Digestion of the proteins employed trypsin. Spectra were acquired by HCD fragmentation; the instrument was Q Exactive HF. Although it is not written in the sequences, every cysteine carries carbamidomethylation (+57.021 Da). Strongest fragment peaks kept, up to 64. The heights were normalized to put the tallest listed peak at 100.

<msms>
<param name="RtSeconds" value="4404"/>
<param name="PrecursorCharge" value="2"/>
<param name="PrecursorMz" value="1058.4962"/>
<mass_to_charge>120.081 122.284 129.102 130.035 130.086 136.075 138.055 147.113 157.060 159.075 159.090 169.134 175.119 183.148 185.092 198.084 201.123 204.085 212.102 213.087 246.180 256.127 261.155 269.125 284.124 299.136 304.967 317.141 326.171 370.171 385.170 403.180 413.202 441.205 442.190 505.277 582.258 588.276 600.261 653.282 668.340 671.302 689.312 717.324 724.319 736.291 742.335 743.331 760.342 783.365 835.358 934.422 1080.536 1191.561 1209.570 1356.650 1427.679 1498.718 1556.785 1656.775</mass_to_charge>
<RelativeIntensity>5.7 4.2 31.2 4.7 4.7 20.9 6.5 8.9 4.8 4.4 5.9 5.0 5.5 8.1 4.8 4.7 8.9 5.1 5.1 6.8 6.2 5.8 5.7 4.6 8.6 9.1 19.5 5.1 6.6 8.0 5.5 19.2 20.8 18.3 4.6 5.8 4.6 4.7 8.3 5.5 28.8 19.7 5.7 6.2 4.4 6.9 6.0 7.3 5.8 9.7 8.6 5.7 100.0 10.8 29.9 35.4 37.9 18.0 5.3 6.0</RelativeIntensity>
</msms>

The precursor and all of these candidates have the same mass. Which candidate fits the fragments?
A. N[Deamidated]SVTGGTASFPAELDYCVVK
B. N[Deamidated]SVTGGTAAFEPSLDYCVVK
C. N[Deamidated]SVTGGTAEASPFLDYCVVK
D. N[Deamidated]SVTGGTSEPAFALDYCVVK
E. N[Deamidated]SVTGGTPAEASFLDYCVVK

Option B: N[Deamidated]SVTGGTAAFEPSLDYCVVK.

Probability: 0.99
Peaks accounted for: 120.081 is F immonium, 129.102 is y1-H2O, 130.086 is y1-NH3, 136.075 is Y immonium, 147.113 is y1, 159.075 is int. TG, 185.092 is int. PS, 201.123 is int. VT, 246.180 is y2, 284.124 is b3-H2O, 317.141 is int. TGGT, 385.170 is b4-H2O, 403.180 is b4, 413.202 is int. PSLD, 442.190 is b5-H2O, 505.277 is y4, 600.261 is b7-H2O, 668.340 is y5, 671.302 is b8-H2O, 689.312 is b8, 736.291 is int. PSLDYC, 742.335 is b9-H2O, 760.342 is b9, 783.365 is y6, 1080.536 is y9, 1191.561 is y10-H2O, 1209.570 is y10, 1356.650 is y11, 1427.679 is y12, 1498.718 is y13, 1656.775 is y15